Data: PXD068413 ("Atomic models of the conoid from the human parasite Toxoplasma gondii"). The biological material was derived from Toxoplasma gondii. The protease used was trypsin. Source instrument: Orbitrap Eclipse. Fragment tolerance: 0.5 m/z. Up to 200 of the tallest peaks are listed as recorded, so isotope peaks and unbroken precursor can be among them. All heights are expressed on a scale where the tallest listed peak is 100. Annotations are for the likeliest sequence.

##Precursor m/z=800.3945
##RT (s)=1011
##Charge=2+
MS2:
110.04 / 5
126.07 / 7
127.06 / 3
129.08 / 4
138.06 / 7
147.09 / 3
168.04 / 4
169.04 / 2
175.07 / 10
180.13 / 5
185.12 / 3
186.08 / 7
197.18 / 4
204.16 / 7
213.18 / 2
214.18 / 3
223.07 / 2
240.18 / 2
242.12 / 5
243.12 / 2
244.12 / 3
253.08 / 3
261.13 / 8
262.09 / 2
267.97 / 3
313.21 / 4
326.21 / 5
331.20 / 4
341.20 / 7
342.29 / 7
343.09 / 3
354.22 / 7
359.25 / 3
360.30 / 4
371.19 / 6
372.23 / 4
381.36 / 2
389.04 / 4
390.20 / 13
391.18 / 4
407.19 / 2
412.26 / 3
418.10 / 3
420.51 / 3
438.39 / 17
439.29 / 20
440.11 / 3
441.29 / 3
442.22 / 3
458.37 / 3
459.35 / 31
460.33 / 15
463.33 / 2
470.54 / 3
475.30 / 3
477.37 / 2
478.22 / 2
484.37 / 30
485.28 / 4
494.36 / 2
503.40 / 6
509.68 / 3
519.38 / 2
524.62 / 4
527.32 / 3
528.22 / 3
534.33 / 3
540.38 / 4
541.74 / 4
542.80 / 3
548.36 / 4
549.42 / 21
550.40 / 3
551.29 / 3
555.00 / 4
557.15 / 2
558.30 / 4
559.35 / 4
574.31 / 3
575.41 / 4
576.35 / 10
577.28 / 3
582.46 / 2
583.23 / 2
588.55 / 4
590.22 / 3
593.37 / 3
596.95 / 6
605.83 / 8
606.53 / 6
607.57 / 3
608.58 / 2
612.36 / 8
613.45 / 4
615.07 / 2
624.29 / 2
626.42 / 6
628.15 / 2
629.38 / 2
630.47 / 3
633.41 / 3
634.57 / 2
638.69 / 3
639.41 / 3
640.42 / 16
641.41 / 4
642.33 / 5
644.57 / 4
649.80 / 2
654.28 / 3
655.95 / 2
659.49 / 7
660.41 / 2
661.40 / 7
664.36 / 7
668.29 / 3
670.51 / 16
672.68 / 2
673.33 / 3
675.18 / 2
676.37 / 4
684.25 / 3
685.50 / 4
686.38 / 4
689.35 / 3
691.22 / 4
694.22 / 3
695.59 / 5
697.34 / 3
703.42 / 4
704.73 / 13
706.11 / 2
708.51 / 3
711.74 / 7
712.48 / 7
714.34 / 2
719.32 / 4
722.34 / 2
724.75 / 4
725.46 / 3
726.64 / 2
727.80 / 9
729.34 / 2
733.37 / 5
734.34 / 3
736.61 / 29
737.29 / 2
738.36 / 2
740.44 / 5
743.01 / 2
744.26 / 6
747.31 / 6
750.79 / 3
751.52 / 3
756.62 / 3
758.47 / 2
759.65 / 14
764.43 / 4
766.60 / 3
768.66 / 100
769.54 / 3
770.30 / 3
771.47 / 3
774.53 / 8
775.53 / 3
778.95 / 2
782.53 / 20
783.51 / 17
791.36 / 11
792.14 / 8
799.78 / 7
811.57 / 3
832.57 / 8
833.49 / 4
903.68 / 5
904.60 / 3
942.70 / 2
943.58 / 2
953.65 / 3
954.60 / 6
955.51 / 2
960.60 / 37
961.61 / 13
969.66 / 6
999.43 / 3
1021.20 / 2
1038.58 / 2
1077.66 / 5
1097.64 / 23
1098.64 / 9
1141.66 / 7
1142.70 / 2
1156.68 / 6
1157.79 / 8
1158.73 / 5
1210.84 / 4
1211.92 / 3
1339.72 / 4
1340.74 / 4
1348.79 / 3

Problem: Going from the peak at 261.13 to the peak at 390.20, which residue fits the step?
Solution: Observed difference: 129.07. Matching residue: glutamate (E). Residue mass: 129.04.

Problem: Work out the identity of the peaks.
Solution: 360.30 (y3+ +GRK); 459.35 (y4+ +V); 703.42 (y6+ +ED); 774.53 (y7+ +A); 960.60 (y9+ +GE); 1097.64 (y10+ +H); 549.42 (y10++); 1339.72 (y12+ +EL); 670.51 (y12++); 261.13 (b2+ +LM[+15.9949]); 390.20 (b3+ +E); 503.40 (b4+ +L); 640.42 (b5+ +H); 697.34 (b6+ +G); 1141.66 (b10+); 685.50 (y6-H2O+); 475.30 (a4+); 612.36 (a5+); 791.36 (parent-H2O++); 391.18 (b3+ isotope); 641.41 (b5+ isotope); 775.53 (y7+ isotope); 961.61 (y9+ isotope); 1098.64 (y10+ isotope); 1142.70 (b10+ isotope)

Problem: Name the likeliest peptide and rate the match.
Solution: LM[+15.9949]ELHGEAEDVGRK
Certainty: 99%

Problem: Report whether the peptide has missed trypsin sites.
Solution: 1 in total, after R13.